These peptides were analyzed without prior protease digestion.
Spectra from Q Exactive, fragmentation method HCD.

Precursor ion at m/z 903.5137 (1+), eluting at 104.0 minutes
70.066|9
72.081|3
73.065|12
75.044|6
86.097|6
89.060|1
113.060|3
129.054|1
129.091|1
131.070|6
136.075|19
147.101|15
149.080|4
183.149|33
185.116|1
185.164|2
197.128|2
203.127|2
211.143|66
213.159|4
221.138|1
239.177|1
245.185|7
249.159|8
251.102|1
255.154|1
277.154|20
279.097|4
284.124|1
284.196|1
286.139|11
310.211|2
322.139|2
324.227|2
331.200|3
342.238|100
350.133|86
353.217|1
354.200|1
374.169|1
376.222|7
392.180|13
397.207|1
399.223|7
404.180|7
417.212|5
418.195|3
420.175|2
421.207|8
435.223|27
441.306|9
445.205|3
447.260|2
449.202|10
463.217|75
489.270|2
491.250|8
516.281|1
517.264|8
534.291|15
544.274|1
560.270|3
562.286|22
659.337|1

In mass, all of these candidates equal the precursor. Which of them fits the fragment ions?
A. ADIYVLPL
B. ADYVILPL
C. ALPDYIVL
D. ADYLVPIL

The answer is D, ADYLVPIL. For the b and y ions, the match counts are 4 for A, 4 for B, 2 for C and 7 for D.

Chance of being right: 95%
Marked peaks:
y2 +IL	245.185
y3 +P	342.238
y4 +V	441.306
b3 +ADY	350.133
b4 +L	463.217
b5 +V	562.286
b6 +P	659.337
y3-H2O	324.227
b4-H2O	445.205
b5-H2O	544.274
a3	322.139
a4	435.223
a5	534.291
int. PI-CO	183.149
int. LV-CO	185.164
int. VP	197.128
int. PI	211.143
int. LV	213.159
int. YL-CO	249.159
int. DY-CO	251.102
int. YL	277.154
int. DY	279.097
int. LVP	310.211
int. YLV	376.222
int. DYL	392.180
int. DYLV	491.250
immonium P	70.066
immonium V	72.081
immonium L/I	86.097
immonium Y	136.075